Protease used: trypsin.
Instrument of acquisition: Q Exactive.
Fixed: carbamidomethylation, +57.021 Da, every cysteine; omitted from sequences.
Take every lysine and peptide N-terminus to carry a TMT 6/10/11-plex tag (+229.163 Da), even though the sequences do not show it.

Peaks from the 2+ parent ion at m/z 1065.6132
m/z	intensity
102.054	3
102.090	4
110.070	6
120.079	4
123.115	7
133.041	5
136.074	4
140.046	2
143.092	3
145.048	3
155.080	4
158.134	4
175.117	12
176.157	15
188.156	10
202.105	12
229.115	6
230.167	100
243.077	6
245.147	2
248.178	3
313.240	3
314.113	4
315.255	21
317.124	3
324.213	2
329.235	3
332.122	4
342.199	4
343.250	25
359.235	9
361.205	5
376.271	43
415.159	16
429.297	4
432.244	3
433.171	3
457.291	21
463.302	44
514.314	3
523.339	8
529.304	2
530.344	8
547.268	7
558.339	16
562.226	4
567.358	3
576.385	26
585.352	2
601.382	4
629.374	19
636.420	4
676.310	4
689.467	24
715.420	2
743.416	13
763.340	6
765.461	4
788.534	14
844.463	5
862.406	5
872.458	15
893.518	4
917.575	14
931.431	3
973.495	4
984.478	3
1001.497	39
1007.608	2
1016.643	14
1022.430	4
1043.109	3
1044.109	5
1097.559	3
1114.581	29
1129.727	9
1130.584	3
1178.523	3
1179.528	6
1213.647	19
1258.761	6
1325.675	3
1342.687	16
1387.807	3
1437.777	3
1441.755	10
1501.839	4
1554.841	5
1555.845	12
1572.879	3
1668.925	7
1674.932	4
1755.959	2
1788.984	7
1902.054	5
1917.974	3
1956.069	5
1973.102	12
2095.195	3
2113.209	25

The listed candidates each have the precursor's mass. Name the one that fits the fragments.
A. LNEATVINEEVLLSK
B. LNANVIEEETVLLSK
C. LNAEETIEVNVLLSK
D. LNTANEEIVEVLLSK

Candidate D. Ion matches (b and y): 12 for A, 10 for B, 10 for C and 24 for D.

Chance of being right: 90%
Annotation:
imm. E 102.054
internal VE 229.115
intact tag 230.167
a1 315.255
internal EIV 342.199
b1 343.250
y1 376.271
a2 429.297
b2 457.291
y2 463.302
a3 530.344
b3 558.339
y3 576.385
a4 601.382
b4 629.374
y4 689.467
a5 715.420
b5 743.416
y5 788.534
a6 844.463
b6 872.458
y6 917.575
b7-NH3 984.478
b7 1001.497
y7 1016.643
b8-NH3 1097.559
b8 1114.581
y8 1129.727
b9 1213.647
y9 1258.761
b10 1342.687
y10 1387.807
b11 1441.755
y11 1501.839
b12 1554.841
y12-NH3 1555.845
y12 1572.879